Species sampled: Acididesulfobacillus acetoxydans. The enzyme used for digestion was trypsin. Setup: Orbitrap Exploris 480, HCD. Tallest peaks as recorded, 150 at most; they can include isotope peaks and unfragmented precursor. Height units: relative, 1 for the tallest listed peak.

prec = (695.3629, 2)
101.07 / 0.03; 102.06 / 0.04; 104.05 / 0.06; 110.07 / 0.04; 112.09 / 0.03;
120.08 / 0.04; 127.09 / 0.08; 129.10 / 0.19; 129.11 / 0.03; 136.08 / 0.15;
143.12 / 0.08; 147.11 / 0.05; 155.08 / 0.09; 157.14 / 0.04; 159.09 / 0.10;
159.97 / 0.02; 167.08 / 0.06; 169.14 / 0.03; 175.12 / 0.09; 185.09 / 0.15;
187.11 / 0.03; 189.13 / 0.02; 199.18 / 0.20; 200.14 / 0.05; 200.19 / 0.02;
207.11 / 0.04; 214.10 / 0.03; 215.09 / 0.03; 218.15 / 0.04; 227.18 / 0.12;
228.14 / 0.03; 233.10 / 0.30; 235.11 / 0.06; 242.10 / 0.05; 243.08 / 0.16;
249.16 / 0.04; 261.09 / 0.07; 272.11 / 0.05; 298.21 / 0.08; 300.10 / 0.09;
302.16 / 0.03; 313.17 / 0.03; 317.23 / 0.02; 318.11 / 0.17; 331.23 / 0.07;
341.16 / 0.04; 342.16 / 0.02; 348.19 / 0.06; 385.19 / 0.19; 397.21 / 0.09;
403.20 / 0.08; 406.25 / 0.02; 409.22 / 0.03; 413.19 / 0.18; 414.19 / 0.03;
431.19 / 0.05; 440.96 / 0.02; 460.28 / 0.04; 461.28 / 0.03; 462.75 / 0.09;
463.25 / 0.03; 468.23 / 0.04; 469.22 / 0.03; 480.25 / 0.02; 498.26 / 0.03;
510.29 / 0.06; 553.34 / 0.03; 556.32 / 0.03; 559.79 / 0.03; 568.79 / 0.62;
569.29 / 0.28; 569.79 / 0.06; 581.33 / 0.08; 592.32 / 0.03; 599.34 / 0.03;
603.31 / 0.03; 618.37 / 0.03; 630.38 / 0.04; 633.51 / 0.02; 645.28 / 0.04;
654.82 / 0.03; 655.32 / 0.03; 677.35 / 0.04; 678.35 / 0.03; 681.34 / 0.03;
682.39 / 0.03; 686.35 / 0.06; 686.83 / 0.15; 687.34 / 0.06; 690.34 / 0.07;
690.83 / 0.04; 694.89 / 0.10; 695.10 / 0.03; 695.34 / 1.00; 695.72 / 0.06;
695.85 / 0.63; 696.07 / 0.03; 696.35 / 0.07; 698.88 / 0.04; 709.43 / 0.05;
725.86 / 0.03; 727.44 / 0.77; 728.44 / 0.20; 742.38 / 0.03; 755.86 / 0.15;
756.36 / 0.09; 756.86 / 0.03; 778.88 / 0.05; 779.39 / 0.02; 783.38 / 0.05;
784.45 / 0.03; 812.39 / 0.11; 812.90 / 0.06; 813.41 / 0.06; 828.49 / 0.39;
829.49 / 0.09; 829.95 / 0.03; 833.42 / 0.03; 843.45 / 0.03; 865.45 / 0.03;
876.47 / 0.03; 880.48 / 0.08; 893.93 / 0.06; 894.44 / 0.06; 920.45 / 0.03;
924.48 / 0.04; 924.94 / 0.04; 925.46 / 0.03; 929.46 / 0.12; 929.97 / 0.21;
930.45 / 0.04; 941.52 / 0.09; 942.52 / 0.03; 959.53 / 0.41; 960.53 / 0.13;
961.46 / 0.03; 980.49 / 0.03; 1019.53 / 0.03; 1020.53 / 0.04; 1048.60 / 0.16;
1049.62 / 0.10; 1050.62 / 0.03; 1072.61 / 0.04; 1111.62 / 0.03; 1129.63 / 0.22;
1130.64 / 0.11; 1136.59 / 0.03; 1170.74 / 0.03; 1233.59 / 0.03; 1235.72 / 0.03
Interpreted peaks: 102.06 [a1+], 104.05 [immonium M], 129.10 [y1-H2O+], 147.11 [y1+], 200.14 [y2-H2O+], 218.15 [y2+], 233.10 [a2+], 243.08 [b2-H2O+], 261.09 [b2+], 300.10 [b3-H2O+], 302.16 [internal-MGL], 318.11 [b3+], 331.23 [y3+], 397.21 [internal-PGLE], 403.20 [a4+], 413.19 [b4-H2O+], 414.19 [b4-H2O+ isotope], 431.19 [b4+], 460.28 [y4+], 510.29 [internal-PGLEL], 556.32 [y11-H2O++], 581.33 [internal-PGLELA], 630.38 [y6+], 645.28 [b6-H2O+], 686.35 [p-H2O++], 709.43 [y7-H2O+], 727.44 [y7+], 728.44 [y7+ isotope], 828.49 [y8+], 829.49 [y8+ isotope], 941.52 [y9-H2O+], 942.52 [y9-H2O+ isotope], 959.53 [y9+], 960.53 [y9+ isotope], 1072.61 [y10+], 1111.62 [y11-H2O+], 1129.63 [y11+], 1130.64 [y11+ isotope]
Ranked matches:
1. EMGLMTPGLELAK | 0.99
Modified residues: none
Elemental formula: C60H104N14O19S2
Precursor error: +5.0 ppm
Matched intensity: 36%
Cleavages seen: 10 of 12
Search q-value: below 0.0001
Protein: 2-hydroxy-3-oxopropionate reductase (DEACI_1128, A0A8S0Y2A9)
Residues: 256-268
Species: Acididesulfobacillus acetoxydans
Residues whose order the peaks leave open: E1-M2, G8-L9